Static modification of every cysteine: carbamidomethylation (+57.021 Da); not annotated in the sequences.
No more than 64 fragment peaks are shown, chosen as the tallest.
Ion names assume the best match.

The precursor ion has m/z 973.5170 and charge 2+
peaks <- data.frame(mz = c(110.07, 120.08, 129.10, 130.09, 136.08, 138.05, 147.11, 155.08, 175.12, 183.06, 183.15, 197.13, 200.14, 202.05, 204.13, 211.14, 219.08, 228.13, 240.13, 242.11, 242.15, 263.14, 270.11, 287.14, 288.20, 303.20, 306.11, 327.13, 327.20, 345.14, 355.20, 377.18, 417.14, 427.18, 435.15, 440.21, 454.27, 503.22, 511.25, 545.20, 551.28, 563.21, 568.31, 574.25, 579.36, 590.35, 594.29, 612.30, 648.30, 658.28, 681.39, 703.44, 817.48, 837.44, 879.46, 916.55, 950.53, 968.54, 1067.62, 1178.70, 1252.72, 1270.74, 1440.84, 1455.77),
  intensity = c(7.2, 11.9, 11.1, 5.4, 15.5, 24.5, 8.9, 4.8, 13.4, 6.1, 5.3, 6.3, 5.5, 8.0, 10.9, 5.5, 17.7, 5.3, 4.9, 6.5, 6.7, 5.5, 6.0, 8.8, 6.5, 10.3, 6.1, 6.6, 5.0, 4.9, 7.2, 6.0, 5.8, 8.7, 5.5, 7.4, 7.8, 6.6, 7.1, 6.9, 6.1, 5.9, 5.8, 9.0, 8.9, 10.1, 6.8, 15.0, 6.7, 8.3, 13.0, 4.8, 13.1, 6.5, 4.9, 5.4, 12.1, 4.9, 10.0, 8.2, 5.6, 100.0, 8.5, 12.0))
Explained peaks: 129.10 -> y1-H2O, 130.09 -> y1-NH3, 147.11 -> y1, 155.08 -> b2-CH4SO, 204.13 -> y2, 219.08 -> b2, 242.11 -> b3-CH4SO, 242.15 -> int AGL, 303.20 -> y3, 306.11 -> b3, 327.20 -> int IVN, 345.14 -> int SEAG, 355.20 -> int LPGS, 417.14 -> b4-H2O, 435.15 -> b4, 454.27 -> int PGSIV, 545.20 -> b6-H2O, 563.21 -> b6, 568.31 -> int PGSIVN, 590.35 -> y6, 612.30 -> b7-CH4SO, 658.28 -> b7-H2O, 703.44 -> y7, 817.48 -> y8, 916.55 -> y9, 1252.72 -> y13-H2O, 1270.74 -> y13, 1440.84 -> y15
Best hit: AM(ox)SEAGLPGSIVNLSSIVGK [confident]
Modifications: oxidation on M2 | Calculated monoisotopic mass: 1945.0190 Da | Explained intensity: 51% | Backbone bonds with an ion: 13 of 19 | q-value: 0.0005 | Source protein: (3R)-3-hydroxyacyl-CoA dehydrogenase (LOC118262873, A0A2H1WGJ6) | Residues: 136-155 | Neutral mass: 1945.019 Da

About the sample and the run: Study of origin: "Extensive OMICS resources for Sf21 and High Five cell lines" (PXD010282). The study covers Spodoptera frugiperda and Trichoplusia ni. Conditions of this sample: strain: Sf21; material: cells; extract: tryptic peptides, high pH reversed-phase prefractionated; method: MaxQuant Andromeda peak list, HCD FTMS. Digestion was done with trypsin. These are deconvoluted peaks, so an ion of higher charge, the precursor included, can appear at its 1+ m/z.